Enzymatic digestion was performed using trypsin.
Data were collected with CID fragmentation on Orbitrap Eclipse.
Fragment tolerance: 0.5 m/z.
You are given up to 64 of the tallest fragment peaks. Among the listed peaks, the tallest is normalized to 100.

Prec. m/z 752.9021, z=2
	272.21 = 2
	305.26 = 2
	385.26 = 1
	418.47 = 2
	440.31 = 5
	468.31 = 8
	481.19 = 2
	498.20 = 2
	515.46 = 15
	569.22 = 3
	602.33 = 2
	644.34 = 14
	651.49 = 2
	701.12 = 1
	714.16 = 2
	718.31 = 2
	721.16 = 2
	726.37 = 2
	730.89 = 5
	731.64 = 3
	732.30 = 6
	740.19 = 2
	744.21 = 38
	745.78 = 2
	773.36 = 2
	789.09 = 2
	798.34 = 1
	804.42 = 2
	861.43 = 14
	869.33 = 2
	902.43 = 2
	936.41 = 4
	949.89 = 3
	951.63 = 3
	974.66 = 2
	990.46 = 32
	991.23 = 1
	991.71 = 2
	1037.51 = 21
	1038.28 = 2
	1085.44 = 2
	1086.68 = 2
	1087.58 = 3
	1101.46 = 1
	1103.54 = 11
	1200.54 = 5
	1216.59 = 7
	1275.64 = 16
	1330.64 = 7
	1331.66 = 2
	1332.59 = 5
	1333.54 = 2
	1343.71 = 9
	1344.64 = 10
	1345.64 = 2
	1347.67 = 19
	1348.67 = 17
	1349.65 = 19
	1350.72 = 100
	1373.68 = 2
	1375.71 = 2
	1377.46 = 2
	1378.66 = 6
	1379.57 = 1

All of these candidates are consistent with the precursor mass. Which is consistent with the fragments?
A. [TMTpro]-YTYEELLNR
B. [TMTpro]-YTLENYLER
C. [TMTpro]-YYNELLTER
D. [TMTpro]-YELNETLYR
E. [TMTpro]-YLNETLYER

Pick A, [TMTpro]-YTYEELLNR. Tally of matched b and y ions: 13 for A, 5 for B, 4 for C, 3 for D and 4 for E.

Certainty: firm
Annotation: 272.21 y2-17, 440.31 a1, 468.31 b1, 515.46 y4, 569.22 b2, 644.34 y5, 732.30 b3, 744.21 precursor-18^2, 861.43 b4, 936.41 y7, 990.46 b5, 1037.51 y8, 1085.44 b6-18, 1103.54 b6, 1216.59 b7, 1330.64 b8, 1331.66 b8 iso1